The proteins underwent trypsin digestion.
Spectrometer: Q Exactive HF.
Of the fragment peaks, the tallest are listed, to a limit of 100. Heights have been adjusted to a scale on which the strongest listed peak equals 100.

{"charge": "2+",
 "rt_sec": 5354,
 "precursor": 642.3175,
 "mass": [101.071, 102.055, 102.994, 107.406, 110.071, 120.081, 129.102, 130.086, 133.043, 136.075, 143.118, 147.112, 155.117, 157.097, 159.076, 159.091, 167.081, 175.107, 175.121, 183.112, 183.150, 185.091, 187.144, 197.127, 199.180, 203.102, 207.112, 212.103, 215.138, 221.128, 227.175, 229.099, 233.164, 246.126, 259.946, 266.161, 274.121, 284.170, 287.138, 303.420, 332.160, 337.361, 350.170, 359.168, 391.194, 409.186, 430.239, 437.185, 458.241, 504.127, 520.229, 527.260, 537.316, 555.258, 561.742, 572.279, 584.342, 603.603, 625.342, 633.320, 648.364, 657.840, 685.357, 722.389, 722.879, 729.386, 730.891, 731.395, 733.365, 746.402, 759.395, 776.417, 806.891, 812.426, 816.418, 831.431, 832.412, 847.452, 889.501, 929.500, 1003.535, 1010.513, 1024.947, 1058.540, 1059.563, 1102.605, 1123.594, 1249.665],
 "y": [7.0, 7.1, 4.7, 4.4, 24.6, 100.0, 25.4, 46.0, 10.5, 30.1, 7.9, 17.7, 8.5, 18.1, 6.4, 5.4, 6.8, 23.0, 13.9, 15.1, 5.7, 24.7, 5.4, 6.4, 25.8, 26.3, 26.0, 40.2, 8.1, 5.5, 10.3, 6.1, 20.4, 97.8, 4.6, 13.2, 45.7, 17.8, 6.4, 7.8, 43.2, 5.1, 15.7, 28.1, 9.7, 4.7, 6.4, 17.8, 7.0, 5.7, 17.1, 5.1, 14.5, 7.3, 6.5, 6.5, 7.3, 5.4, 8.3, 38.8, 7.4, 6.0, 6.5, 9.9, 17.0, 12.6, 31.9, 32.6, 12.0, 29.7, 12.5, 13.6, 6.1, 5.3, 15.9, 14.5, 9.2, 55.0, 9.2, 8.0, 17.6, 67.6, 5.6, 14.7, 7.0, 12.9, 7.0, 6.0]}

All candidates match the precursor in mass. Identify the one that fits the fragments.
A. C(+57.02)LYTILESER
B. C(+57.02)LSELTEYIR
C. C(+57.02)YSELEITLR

It is A, C(+57.02)LYTILESER. How many b and y ions does each candidate match? 9 for A, 4 for B and 2 for C.

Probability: 99%
Fragment assignments:
175.121,y1
391.194,y3
633.320,y5
746.402,y6
847.452,y7
1010.513,y8
1123.594,y9
274.121,b2
437.185,b3
287.138,y2-NH3
133.043,a1
246.126,a2
409.186,a3
102.055,imm. E
136.075,imm. Y
Further peaks fit a co-eluting peptide: TTFLPNFVNIQNHIHK, 3+, precursor 641.68. Ions: y1 147.112, b2 203.102, y2 284.170, b3 350.170, y6 776.417, y7 889.501, y8 1003.535, y9 1102.605